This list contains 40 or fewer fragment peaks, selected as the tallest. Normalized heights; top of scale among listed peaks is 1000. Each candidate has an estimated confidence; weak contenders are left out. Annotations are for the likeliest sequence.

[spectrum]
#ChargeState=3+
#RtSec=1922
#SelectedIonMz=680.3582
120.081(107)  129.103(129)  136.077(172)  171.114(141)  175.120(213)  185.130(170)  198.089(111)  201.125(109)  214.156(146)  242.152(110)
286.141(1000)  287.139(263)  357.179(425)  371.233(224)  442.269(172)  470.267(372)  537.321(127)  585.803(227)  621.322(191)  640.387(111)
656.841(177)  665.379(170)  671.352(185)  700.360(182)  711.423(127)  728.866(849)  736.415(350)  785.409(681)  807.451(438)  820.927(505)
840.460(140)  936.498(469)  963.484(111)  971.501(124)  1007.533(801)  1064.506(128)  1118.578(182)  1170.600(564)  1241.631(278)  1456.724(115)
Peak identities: 175.120 is y1 +R, 537.321 is y4 +AYK, 665.379 is y5 +Q, 736.415 is y6 +A, 807.451 is y7 +A, 936.498 is y8 +E, 1007.533 is y9 +A, 1170.600 is y10 +Y, 585.803 is y10^2+, 1241.631 is y11 +A, 621.322 is y11^2+, 656.841 is y12^2+ +A, 700.360 is y13^2+ +S, 1456.724 is y14 +G, 728.866 is y14^2+, 785.409 is y15^2+ +L, 820.927 is y16^2+ +A, 963.484 is y19^2+ +GDL, 171.114 is b2 +LG, 286.141 is b3 +D, 470.267 is b5 +LA, 442.269 is a5, 185.130 is LA internal, 287.139 is GSAA internal, 357.179 is GDLA internal, 136.077 is Imm-Y
Best candidate: LGDLALGSAAYAEAAQAYKR (almost certain)
Modifications: none; Elemental formula: C90H143N25O29; Intensity explained: 83%; Bond coverage: 17 of 19; Protein: Uncharacterized protein (C3Y92_05035, A0A4P6HZ39); Neutral mass: 2038.053 Da; Order not fixed by the main ion series: A17-K19
Probably co-isolated: QLFMEAGLPTPR (2+, m/z 680.37): 242.152 is b2, 640.387 is y6, 711.423 is y7, 840.460 is y8, 971.501 is y9, 1118.578 is y10

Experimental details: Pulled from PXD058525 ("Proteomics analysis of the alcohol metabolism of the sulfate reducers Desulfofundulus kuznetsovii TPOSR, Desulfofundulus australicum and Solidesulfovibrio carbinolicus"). Conditions of this sample: material: cells; genotype: wild type; treatment: electron donor: methanol; dose: 20 mM; medium: sulfate basal medium with cobalt and vitamin B12; time: mid-exponential phase. Proteins were proteolysed with trypsin. MS2 spectra: HCD, acquired on Orbitrap Exploris 480.